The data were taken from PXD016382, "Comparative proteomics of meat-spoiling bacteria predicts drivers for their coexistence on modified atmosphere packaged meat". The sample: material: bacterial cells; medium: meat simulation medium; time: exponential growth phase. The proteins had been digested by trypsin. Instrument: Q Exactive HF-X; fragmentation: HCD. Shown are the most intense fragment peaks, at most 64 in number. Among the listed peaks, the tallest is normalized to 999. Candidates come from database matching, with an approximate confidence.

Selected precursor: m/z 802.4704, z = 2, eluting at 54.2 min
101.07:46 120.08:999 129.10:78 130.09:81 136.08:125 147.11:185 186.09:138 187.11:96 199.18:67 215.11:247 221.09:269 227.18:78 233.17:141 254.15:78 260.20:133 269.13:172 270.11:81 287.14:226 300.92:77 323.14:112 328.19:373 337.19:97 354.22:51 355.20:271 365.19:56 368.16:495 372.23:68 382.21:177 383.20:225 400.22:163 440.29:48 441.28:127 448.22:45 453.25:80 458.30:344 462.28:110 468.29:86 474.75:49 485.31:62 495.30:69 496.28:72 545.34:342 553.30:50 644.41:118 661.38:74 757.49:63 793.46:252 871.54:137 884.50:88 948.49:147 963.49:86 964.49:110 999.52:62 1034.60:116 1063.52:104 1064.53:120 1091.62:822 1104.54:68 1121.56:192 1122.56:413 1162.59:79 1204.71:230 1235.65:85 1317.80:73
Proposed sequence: QGTLIGYNLVSPTIK [firm, 99%]
PTMs: none | Formula: C73H122N18O22 | Precursor mass error: +17.5 ppm | Intensity explained: 49% | Cleavages seen: 12 of 14 | Measured neutral mass: 1602.926 Da | Order not shown by the fragments: Q1-G2, P12-T13
Ions assigned: [(101.07, "a1"), (129.10, "y1-H2O"), (130.09, "y1-NH3"), (136.08, "Imm-Y"), (147.11, "y1"), (186.09, "b2"), (187.11, "int(VS)"), (199.18, "int(LI-CO)"), (227.18, "int(LI)"), (260.20, "y2"), (269.13, "b3-H2O"), (270.11, "b3-NH3"), (287.14, "b3"), (372.23, "a4"), (382.21, "b4-H2O"), (383.20, "b4-NH3"), (400.22, "b4"), (440.29, "y4-H2O"), (441.28, "y4-NH3"), (448.22, "int(IGYN)"), (458.30, "y4"), (495.30, "b5-H2O"), (496.28, "b5-NH3"), (545.34, "y5"), (553.30, "b6-NH3"), (644.41, "y6"), (757.49, "y7"), (793.46, "prec-H2O^2"), (871.54, "y8"), (1034.60, "y9"), (1091.62, "y10"), (1204.71, "y11"), (1317.80, "y12")]
Likely co-fragmented peptide: YGFIGTGNMAQAMIK/2 at m/z 801.40, with b2 221.09, b3 368.16, y4 462.28, y6 661.38, y9 963.49, y11 1121.56